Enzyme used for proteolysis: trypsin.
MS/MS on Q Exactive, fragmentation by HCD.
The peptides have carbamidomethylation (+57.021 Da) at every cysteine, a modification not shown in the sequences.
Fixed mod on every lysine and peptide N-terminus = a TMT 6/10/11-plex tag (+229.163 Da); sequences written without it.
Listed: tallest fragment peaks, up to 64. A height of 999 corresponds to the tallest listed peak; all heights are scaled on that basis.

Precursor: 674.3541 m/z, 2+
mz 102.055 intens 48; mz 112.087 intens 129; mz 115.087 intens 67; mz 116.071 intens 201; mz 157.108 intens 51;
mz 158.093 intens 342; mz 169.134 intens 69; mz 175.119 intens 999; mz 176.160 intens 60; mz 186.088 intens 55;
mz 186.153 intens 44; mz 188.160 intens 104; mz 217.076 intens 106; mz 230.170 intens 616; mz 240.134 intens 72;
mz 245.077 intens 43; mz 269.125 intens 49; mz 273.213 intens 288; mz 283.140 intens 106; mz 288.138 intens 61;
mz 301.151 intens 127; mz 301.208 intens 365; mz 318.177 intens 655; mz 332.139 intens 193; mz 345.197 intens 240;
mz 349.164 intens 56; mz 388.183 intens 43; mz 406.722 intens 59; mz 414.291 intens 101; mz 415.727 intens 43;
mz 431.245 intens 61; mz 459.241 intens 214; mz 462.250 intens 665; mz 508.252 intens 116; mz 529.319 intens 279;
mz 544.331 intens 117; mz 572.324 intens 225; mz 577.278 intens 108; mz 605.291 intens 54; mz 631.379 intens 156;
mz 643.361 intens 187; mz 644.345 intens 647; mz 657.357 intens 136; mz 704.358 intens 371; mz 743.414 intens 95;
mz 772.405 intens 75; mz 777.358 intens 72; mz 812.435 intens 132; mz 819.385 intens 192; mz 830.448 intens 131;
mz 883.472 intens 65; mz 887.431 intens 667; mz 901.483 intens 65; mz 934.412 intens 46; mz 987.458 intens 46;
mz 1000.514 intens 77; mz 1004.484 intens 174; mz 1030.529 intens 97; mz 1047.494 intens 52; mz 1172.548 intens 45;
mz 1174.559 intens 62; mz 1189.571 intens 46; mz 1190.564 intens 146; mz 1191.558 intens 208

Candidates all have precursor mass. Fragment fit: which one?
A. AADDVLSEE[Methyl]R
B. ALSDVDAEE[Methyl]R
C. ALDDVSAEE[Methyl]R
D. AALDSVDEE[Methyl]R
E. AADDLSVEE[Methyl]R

Option C: ALDDVSAEE[Methyl]R.

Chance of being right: 0.90
Ions assigned:
175.119  y1
318.177  y2
605.291  y5
704.358  y6
819.385  y7
934.412  y8
1047.494  y9
301.208  b1
414.291  b2
529.319  b3
644.345  b4
743.414  b5
830.448  b6
901.483  b7
1030.529  b8
157.108  y1-H2O
158.093  y1-NH3
301.151  y2-NH3
812.435  b6-H2O
883.472  b7-H2O
273.213  a1
102.055  Imm-E
112.087  Imm-R-NH3
230.170  cleaved tag